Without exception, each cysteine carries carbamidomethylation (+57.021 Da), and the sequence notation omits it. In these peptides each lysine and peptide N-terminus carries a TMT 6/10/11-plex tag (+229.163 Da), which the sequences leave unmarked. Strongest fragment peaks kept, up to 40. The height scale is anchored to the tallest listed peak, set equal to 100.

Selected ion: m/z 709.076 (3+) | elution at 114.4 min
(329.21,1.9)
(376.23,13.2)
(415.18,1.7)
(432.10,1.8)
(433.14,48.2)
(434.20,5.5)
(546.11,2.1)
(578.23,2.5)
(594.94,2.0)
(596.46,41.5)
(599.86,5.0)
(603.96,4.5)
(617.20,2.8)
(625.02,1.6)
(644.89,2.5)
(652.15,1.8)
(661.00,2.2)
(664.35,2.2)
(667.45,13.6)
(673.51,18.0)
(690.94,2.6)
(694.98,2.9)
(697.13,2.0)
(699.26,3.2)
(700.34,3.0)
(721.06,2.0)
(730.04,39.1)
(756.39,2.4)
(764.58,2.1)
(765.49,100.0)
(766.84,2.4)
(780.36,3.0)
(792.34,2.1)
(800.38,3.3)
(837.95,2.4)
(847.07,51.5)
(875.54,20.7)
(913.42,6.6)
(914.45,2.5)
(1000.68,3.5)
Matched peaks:
376.23 → y1 +K
433.14 → y2 +G
596.46 → y3 +Y
667.45 → y4 +A
780.36 → y5 +L
329.21 → b1 +V
699.26 → b5
800.38 → b6 +T
913.42 → b7 +L
1000.68 → b8 +S
673.51 → b11++ +SEE
730.04 → b12++ +L
765.49 → b13++ +A
847.07 → b14++ +Y
875.54 → b15++ +G
578.23 → y3-H2O
599.86 → b10-H2O++
664.35 → b11-H2O++
756.39 → b13-H2O++
837.95 → b14-H2O++
434.20 → y2 13C
914.45 → b7 13C
Leading candidate: VLGSLTLSSEELAYGK [0.99]
Mods: only the fixed ones; Formula: C90[13C]8H163N19[15N]2O30; Theoretical neutral mass: 2124.2084 Da; Matched intensity: 90%; Species: Mus musculus; Neutral mass: 2124.206 Da; Order not shown by the fragments: L2-L5, S9-E11

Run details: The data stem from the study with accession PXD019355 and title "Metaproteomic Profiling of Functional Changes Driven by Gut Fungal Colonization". The sample comes from Mus musculus. Gnotobiotic mice were colonized with a bacterial consortium, a fungal consortium, both, or kept germ-free to study how gut fungi change the host proteome. Jejunal tissue was analysed with TMT 6-plex labelling, with several samples mixed in each run. Experimental condition: material: jejunal tissue. Proteolytic enzyme: trypsin. Which instrument and fragmentation? Orbitrap Fusion Lumos and CID. Fragment masses are of low resolution, good to about 0.5 m/z.